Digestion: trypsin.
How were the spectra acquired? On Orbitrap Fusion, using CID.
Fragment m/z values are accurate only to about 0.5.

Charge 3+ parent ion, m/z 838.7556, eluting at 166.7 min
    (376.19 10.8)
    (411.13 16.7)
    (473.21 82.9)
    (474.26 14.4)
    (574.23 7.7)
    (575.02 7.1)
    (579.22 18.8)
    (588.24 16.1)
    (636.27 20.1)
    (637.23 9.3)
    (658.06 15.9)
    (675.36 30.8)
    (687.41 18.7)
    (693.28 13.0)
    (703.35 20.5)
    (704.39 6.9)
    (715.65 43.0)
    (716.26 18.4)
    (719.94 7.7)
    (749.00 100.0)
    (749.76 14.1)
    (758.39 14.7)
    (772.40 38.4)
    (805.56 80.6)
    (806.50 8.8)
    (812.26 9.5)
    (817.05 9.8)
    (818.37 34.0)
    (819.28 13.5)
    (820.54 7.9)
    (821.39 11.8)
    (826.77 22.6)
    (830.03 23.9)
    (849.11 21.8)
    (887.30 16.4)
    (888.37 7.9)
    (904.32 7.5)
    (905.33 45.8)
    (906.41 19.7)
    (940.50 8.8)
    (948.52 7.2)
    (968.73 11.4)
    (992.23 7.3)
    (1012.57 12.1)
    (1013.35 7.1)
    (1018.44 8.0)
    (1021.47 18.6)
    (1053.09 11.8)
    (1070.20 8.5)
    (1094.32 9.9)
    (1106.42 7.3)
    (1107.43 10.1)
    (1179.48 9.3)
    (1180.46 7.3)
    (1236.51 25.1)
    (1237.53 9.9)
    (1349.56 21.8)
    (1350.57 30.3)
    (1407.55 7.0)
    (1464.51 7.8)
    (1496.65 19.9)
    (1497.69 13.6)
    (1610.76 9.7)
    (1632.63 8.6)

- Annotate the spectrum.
  376.19  y1
473.21  y2
588.24  y3
703.35  y4
818.37  y5
905.33  y6
1018.44  y7
968.73  y16++
411.13  b4
579.22  b6
636.27  b7
1179.48  b12
1236.51  b13
1349.56  b14
675.36  b14++
1496.65  b15
749.00  b15++
805.56  b16++
849.11  b17++
1021.47  b20++
1070.20  b21++
887.30  y6-H2O
812.26  b9-H2O
1012.57  b20-H2O++
474.26  y2 M+1
637.23  b7 M+1
704.39  y4 M+1
819.28  y5 M+1
1180.46  b12 M+1
1237.53  b13 M+1
1497.69  b15 M+1

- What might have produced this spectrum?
  IPEAPAGPPSDFGLFLSDDDPK[TMT6plex]
ID confidence: 99%